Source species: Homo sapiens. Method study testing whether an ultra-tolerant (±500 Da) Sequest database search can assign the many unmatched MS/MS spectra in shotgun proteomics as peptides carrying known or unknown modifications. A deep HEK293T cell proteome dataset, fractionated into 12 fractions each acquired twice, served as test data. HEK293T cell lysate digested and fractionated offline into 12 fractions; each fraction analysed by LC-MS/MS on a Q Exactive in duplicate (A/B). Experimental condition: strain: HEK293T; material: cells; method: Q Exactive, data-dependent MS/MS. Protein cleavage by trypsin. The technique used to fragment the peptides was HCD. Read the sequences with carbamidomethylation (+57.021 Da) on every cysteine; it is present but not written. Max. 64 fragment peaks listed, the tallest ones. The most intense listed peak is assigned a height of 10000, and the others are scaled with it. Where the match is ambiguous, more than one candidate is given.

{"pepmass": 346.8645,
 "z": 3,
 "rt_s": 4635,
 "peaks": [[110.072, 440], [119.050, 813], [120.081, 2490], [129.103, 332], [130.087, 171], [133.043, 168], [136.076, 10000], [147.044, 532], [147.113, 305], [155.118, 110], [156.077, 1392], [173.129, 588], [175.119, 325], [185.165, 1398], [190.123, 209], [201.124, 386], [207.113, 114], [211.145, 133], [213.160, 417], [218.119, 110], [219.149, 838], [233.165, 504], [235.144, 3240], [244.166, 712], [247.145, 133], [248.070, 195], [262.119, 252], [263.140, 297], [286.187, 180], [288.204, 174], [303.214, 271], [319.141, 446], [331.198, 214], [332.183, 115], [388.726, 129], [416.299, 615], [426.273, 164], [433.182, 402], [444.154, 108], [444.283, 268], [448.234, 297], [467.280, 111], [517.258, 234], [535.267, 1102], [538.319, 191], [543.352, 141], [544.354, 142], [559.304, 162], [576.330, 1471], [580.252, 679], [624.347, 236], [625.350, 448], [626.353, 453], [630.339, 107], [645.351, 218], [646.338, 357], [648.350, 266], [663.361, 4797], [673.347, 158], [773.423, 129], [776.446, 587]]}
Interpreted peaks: 129.103 = y(1)-H2O+, 130.087 = y(1)-NH3+, 133.043 = imm C(cam), 136.076 = imm Y, 147.113 = y(1)+, 173.129 = internal-LS-CO, 185.165 = internal-VL-CO, 201.124 = internal-LS, 213.160 = internal-VL, 235.144 = a(2)+, 248.070 = internal-SC, 263.140 = b(2)+, 286.187 = y(2)-NH3+, 303.214 = y(2)+, 332.183 = y(5)++, 388.726 = y(6)++, 416.299 = y(3)+, 517.258 = internal-SCLR, 559.304 = y(4)-NH3+, 576.330 = y(4)+, 645.351 = y(5)-H2O+, 646.338 = y(5)-NH3+, 663.361 = y(5)+, 776.446 = y(6)+
Possible peptides: {"YVLSCLRK": "99%"}
PTMs: only the fixed ones; Calculated monoisotopic mass: 1037.5692 Da; Protein: Bromodomain-containing protein 2 (BRD2, P25440); Residues the ladder does not order: Y1-V2